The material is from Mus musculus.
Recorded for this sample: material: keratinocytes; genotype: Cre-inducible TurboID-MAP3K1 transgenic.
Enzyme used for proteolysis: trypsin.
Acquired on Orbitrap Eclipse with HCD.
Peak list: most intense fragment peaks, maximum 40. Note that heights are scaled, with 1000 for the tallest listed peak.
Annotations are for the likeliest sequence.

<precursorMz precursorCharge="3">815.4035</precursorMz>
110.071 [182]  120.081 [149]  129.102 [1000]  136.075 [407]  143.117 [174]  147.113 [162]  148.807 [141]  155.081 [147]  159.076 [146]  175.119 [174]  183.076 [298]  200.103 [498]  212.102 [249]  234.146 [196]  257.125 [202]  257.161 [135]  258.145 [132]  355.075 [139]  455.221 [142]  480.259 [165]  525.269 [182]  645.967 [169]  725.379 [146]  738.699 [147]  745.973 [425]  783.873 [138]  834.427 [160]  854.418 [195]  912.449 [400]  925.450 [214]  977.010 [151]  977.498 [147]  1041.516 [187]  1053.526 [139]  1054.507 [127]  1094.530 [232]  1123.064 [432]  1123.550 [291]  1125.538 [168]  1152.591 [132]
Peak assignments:
mz,ion
129.102,y1-H2O
136.075,Imm-Y
147.113,y1
183.076,b2-NH3
200.103,b2
234.146,y2
525.269,y4
725.379,y6
834.427,y15++
854.418,y7
925.450,y8
977.010,y17++
1041.516,y18++
1054.507,y9
1123.064,y19++
1125.538,y10
Proposed sequence: AQYED[Carbamidomethyl]IAQKSKAEAESLYQSK
Reliability: low, 50%
Alternative assignments: AQYE[Carbamidomethyl]DIAQKSKAEAESLYQSK - very low, 15%
Positional isomers that this scan does not fully resolve.